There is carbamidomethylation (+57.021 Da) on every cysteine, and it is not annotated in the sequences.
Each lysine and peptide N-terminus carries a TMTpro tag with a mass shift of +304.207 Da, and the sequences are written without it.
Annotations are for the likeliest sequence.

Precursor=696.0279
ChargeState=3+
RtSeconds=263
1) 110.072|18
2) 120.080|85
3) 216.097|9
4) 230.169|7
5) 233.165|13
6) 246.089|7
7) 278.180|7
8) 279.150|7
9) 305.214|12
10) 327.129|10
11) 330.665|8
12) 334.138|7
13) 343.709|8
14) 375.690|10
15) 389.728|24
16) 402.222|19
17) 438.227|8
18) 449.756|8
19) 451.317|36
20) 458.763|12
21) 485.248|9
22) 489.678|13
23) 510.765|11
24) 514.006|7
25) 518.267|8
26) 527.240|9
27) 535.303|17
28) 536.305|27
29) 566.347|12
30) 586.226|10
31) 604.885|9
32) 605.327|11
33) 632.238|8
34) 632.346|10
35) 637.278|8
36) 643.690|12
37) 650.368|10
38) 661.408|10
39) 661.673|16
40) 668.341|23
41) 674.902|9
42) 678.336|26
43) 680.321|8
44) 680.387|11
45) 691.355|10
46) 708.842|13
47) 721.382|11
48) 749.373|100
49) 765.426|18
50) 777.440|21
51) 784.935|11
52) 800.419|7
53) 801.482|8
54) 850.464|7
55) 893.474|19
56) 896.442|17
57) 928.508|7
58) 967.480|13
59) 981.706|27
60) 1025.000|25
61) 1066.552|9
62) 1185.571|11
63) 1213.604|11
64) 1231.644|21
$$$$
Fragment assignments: 451.317 y1, 566.347 y2, 680.387 y3, 777.440 y4, 510.765 y6(2+), 678.336 b5, 749.373 b6, 896.442 b7, 967.480 b8, 1066.552 b9, 438.227 y5-NH3(2+), 536.305 a3, 721.382 a6, 327.129 DPN internal, 120.080 F immonium, 305.214 whole tag
Likeliest peptide: GDSGGAFAVQDPNDK
Certainty: 0.99
Chemical formula: C77[13C]14H142N20[15N]4O31
Error: -0.2 ppm
Bonds covered: 9 of 14
Source protein: Complement C1s subcomponent (C1S, P09871)
Residues the ladder does not order: G1-G5, Q10-D11

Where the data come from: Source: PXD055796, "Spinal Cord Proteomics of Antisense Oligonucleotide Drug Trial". The biological source of the sample is Homo sapiens. Proteolysis: trypsin. Mass spectrometer: Orbitrap Astral. Fragmentation method: HCD.